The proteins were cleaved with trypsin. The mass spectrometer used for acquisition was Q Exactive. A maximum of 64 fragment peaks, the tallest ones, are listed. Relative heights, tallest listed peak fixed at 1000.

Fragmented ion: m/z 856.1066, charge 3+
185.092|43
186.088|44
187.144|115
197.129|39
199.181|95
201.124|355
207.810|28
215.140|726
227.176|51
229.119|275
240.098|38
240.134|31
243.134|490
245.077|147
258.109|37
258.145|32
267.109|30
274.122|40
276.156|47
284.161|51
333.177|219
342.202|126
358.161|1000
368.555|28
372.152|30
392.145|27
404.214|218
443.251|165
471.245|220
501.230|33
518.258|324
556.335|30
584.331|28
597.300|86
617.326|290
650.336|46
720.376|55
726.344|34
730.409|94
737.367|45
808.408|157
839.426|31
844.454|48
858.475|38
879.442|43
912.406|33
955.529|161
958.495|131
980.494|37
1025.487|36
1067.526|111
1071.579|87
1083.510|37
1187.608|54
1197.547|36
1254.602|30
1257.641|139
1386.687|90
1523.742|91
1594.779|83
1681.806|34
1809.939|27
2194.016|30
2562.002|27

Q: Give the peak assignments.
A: 276.156 [y2] | 333.177 [y3] | 404.214 [y4] | 518.258 [y5] | 617.326 [y6] | 730.409 [y7] | 844.454 [y8] | 958.495 [y9] | 1071.579 [y10] | 1257.641 [y12] | 1386.687 [y13] | 1523.742 [y14] | 1594.779 [y15] | 1681.806 [y16] | 243.134 [b2] | 358.161 [b3] | 471.245 [b4] | 584.331 [b5] | 258.145 [y2-H2O] | 501.230 [y5-NH3] | 215.140 [a2] | 443.251 [a4] | 556.335 [a5] | 186.088 [int NA] | 199.181 [int LL-CO] | 201.124 [int LS] | 227.176 [int LL] | 229.119 [int DL] | 240.098 [int AGE-H2O] | 245.077 [int ED] | 258.109 [int AGE] | 267.109 [int HE] | 342.202 [int DLL] | 372.152 [int NAGE]

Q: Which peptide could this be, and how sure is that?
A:
- IEDLLSTLSAHEADLNNLVNAGEK (very strong, 99%)

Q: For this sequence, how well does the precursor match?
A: By calculation the m/z is 856.1047, which means an error of +2.2 ppm.

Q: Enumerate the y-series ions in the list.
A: y2, y3, y4, y5, y6, y7, y8, y9, y10, y12, y13, y14, y15 and y16.

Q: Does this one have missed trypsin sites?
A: Missed cleavages: none.

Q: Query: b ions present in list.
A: b2, b3, b4 and b5.